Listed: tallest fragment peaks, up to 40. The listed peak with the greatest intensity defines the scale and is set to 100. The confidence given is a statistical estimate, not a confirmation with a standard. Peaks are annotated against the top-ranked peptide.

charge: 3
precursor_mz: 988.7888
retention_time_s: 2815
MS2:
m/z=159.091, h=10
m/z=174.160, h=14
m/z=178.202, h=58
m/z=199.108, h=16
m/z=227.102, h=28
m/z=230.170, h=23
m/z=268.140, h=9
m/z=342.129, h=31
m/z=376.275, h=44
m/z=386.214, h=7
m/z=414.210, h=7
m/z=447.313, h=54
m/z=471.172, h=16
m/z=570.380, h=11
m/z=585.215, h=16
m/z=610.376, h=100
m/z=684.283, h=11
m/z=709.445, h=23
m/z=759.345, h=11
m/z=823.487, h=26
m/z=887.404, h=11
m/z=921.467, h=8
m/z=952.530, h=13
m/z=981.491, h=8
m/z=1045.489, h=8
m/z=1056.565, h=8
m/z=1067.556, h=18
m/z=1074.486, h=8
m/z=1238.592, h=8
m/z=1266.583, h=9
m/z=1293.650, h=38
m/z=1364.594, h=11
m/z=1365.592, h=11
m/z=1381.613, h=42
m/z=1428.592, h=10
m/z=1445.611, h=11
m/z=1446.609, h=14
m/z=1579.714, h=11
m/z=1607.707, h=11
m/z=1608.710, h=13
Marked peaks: {"159.091": "imm. W", "199.108": "int(PT)", "227.102": "int(EP)", "230.170": "tag ion", "268.140": "b2-NH3", "342.129": "int(EDP)", "376.275": "y1", "386.214": "a3", "414.210": "b3", "447.313": "y2", "471.172": "int(EDPE)", "585.215": "int(PEDEN)", "610.376": "y3", "684.283": "int(PEDENV)", "709.445": "y4", "759.345": "b6", "823.487": "y5", "887.404": "b7", "952.530": "y6", "1067.556": "y7", "1266.583": "b10-CH4SO", "1293.650": "y9", "1381.613": "b11-CH4SO", "1428.592": "b11-NH3", "1445.611": "b11", "1446.609": "b11 isotope", "1607.707": "b13-CH4SO", "1608.710": "b13-CH4SO isotope"}
Best hit: QREPTM[+15.9949]QWQEDPEPEDENVYAK[+229.1629], probability 95%
Elemental formula: C124[13C]4H191N32[15N]O46S; Explained intensity: 79%; Bond coverage: 12 of 21; From protein: NADH dehydrogenase [ubiquinone] 1 beta subcomplex subunit 11, mitochondrial (Ndufb11, O09111); Precursor neutral mass: 2963.345 Da; Residues whose order the peaks leave open: Q1-E3, P4-M6, W8-D11, P12-E13, P14-E15

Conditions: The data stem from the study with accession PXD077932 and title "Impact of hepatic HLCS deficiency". The specimen is from Mus musculus. The sample: run type: fraction series; material: liver; genotype: Hlcs floxed; time: 24 h fasted; tmt mix: eGFP-injected control and iCre-injected Hlcs liver knockout; fraction: 17. The sample was digested using trypsin. MS/MS on Orbitrap Fusion Lumos, fragmentation by HCD.